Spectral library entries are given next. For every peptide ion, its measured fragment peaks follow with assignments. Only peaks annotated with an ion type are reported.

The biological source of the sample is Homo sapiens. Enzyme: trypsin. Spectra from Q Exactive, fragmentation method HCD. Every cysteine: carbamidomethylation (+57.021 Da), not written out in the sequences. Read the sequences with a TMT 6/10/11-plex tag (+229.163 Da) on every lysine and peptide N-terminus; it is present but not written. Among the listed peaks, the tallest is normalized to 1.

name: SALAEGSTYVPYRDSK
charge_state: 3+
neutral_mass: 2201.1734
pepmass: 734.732
Mz: [136.076,185.128,230.170,289.207,317.202,360.244,376.276,388.240,463.308,473.327,489.266,497.779,501.323,572.362,578.335,628.844,673.409,701.404,728.725,751.394,758.427,806.913,815.921,845.453,851.438,907.975,928.492,943.499,946.504,977.527,994.552,1091.557,1109.572,1501.778,1630.832]
y: [0.29,0.04,1.00,0.16,0.27,0.06,0.20,0.29,0.23,0.12,0.15,0.14,0.28,0.22,0.13,0.04,0.06,0.18,0.06,0.16,0.13,0.05,0.10,0.12,0.13,0.07,0.16,0.06,0.12,0.42,0.18,0.06,0.06,0.07,0.05]
ion: ["imm Y","int(AL)","intact tag","a1","b1","a2","y1","b2","y2","a3","y6-NH3²⁺","y6²⁺","b3","b4","y3","y8²⁺","a5","b5","p-H2O³⁺","y11²⁺","b6","y12-H2O²⁺","y12²⁺","b7","y13²⁺","y14²⁺","b8-H2O","y15²⁺","b8","y6-NH3","y6","b9-H2O","b9","y11","y12"]
Assignment confidence: secure, 99%

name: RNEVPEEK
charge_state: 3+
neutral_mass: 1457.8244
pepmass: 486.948
Mz: [199.108,227.103,230.170,250.660,315.182,364.716,366.210,376.275,413.242,477.764,483.288,505.318,601.357,612.330,616.349,629.357,634.360,700.430,711.398,728.426,731.415]
y: [0.14,0.10,0.86,0.06,1.00,0.10,0.18,0.68,0.04,0.05,0.16,0.43,0.04,0.37,0.07,0.30,0.26,0.05,0.19,0.13,0.72]
ion: ["int(PE-CO)","int(PE)","intact tag","b2²⁺","b3²⁺","b4²⁺","y4²⁺","y1","b5²⁺","b6²⁺","b2-NH3","y2","a3","b3-NH3","y3-H2O","b3","y3","a4","b4-NH3","b4","y4"]
Assignment confidence: secure, 99%

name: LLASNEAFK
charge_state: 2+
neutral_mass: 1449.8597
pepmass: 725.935
Mz: [120.081,230.170,315.260,343.254,376.276,428.344,456.339,523.346,527.374,594.382,614.411,717.424,723.422,728.449,829.503,837.470,857.495,924.499,928.529,995.541,1075.601,1108.625]
y: [0.17,1.00,0.27,0.48,0.23,0.06,0.29,0.14,0.16,0.14,0.08,0.06,0.06,0.05,0.02,0.03,0.15,0.10,0.08,0.10,0.02,0.13]
ion: ["imm F","intact tag","a1","b1","y1","a2","b2","y2","b3","y3","b4","p-NH3²⁺","y4","b5","a6","y5","b6","y6","b7","y7","b8","y8"]
Assignment confidence: secure, 99%

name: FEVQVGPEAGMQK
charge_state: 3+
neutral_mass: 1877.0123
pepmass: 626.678
Mz: [120.081,155.081,199.108,201.087,227.103,228.134,230.170,244.157,266.113,284.124,298.140,349.243,355.162,376.276,377.239,478.286,486.326,487.306,504.335,506.281,577.355,587.338,605.350,635.374,675.370,692.396,705.414,733.408,763.434,804.483,832.477,872.472,874.468,889.498,892.476,989.530,1046.551,1115.595]
y: [0.10,0.21,0.16,0.03,0.31,0.03,0.64,0.03,0.03,0.18,0.13,0.05,0.05,0.59,0.16,0.10,0.05,0.16,0.48,0.64,0.13,0.03,0.56,0.18,0.03,0.49,0.16,1.00,0.25,0.09,0.31,0.06,0.06,0.35,0.06,0.07,0.04,0.04]
ion: ["imm F","int(GP)","int(PE-CO)","int(EA)","int(PE)","int(VQ)","intact tag","y2-NH3²⁺","int(GPE-H2O)","int(GPE)","int(PEA)","a1","int(GPEA)","y1","b1","a2","y2-H2O","y2-NH3","y2","b2","a3","b3-H2O","b3","y3","y4-NH3","y4","a4","b4","y5","a5","b5","b6-NH3","y6-H2O","b6","y6","y7","y8","b8"]
Assignment confidence: secure, 99%

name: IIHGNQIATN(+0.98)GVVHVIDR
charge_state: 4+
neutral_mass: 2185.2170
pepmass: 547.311
Mz: [172.071,175.119,209.140,217.082,230.170,237.134,243.109,273.119,274.103,290.146,297.202,300.130,315.259,320.182,325.713,336.203,343.254,345.140,369.716,382.734,403.230,428.343,437.759,438.252,446.763,456.338,465.246,494.793,502.298,538.824,565.403,580.344,593.397,622.331,639.357,646.861,650.419,666.366,675.373,675.874,738.426,764.461,892.516,894.515,1009.540,1110.588,1181.625]
y: [0.07,0.63,0.27,0.06,0.16,0.33,0.05,0.11,0.12,0.10,0.40,0.06,0.15,0.34,0.25,0.09,0.59,0.09,0.06,0.63,0.39,0.12,0.03,0.14,0.96,1.00,0.06,0.09,0.65,0.12,0.05,0.03,0.21,0.06,0.65,0.07,0.11,0.06,0.07,0.09,0.38,0.14,0.03,0.21,0.11,0.06,0.09]
ion: ["int(GN)","y1","int(VH-CO)","int(TN(+0.98))","intact tag","int(VH)","int(NQ)","y2-NH3","int(TN(+0.98)G)","y2","b3²⁺","int(GNQ)","a1","y5²⁺","b4²⁺","int(VVH)","b1","int(ATN(+0.98)G)","y6²⁺","b5²⁺","y3","a2","b6-H2O²⁺","b6-NH3²⁺","b6²⁺","b2","int(HVID)","b7-NH3²⁺","y4","b8²⁺","a3","b9-H2O²⁺","b3","y5-NH3","y5","b10²⁺","b4","b11-H2O²⁺","b11²⁺","b11²⁺+i","y6","b5","b6","y8","y9","y10","y11"]
Assignment confidence: secure, 99%

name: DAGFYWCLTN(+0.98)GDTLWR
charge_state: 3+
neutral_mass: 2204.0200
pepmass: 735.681
Mz: [120.081,133.043,136.076,158.092,159.092,175.119,187.144,215.139,230.170,246.127,274.121,322.155,344.173,345.197,350.150,361.198,375.170,388.240,389.130,416.234,473.256,474.284,575.330,592.330,620.324,690.356,747.378,755.392,783.387,844.395,845.377,862.406,941.471,945.435,963.452,969.466,1058.520,1076.534,1101.495,1129.495,1236.565]
y: [0.10,0.14,0.35,0.05,0.87,0.23,0.05,0.07,0.26,0.11,0.02,0.02,0.12,0.13,0.02,0.09,0.02,0.06,0.04,0.07,0.33,0.06,0.41,0.37,1.00,0.05,0.44,0.29,0.92,0.06,0.05,0.42,0.10,0.05,0.41,0.15,0.04,0.11,0.03,0.08,0.05]
ion: ["imm F","imm C(cam)","imm Y","y1-NH3","imm W","y1","int(LT-CO)","int(LT)","intact tag","int(CL-CO)","int(CL)","int(YW-CO)","y2-NH3","b1","int(YW)","y2","int(CLT)","a2","int(TN(+0.98)GD)","b2","b3","y3","y4","a4","b4","y5","y6","a5","b5","y7-H2O","y7-NH3","y7","a6","y8-H2O","y8","b6","y9-H2O","y9","a7","b7","y10"]
Assignment confidence: secure, 99%